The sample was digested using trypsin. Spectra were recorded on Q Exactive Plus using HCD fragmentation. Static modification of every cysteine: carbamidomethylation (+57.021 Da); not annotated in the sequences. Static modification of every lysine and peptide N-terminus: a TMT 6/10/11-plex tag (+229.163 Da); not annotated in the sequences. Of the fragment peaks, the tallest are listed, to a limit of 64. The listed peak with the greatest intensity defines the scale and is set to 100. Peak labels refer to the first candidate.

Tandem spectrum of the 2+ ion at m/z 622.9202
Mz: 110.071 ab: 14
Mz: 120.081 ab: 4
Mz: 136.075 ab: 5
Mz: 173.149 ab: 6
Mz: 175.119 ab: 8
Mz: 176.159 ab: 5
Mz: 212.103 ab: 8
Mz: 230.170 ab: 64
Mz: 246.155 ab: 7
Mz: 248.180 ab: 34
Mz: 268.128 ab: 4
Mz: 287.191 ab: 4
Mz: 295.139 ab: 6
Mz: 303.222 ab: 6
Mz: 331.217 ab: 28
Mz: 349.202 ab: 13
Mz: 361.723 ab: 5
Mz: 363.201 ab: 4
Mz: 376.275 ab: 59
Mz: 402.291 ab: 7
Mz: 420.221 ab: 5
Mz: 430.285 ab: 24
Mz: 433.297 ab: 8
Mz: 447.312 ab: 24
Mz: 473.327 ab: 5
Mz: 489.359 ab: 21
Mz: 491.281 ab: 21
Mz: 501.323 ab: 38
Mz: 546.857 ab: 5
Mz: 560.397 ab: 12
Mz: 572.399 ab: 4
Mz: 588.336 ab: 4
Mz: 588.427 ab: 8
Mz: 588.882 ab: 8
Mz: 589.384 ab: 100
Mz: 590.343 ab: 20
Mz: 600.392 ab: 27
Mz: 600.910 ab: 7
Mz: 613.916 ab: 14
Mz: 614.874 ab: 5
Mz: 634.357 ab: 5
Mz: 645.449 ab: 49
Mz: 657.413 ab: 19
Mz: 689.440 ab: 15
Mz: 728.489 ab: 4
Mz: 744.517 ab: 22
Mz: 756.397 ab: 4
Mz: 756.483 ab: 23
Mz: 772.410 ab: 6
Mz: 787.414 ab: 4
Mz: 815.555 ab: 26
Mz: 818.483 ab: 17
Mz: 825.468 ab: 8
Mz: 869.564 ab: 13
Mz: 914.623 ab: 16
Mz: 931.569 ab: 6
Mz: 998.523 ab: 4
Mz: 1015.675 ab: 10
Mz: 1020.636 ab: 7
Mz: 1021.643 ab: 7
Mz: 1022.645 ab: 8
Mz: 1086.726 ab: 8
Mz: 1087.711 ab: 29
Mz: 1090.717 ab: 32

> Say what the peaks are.
230.170 cleaved tag | 303.222 a(1) | 331.217 b(1) | 376.275 y(1) | 402.291 a(2) | 430.285 b(2) | 473.327 a(3) | 489.359 y(2) | 501.323 b(3) | 572.399 a(4) | 588.427 y(3) | 600.392 b(4) | 613.916 parent-H2O++ | 645.449 y(4) | 657.413 b(5) | 728.489 a(6) | 744.517 y(5) | 756.483 b(6) | 815.555 y(6) | 869.564 b(7) | 914.623 y(7)

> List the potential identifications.
TVAVGVIK [secure, 99%]

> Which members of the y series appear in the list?
y1, y2, y3, y4, y5, y6 and y7.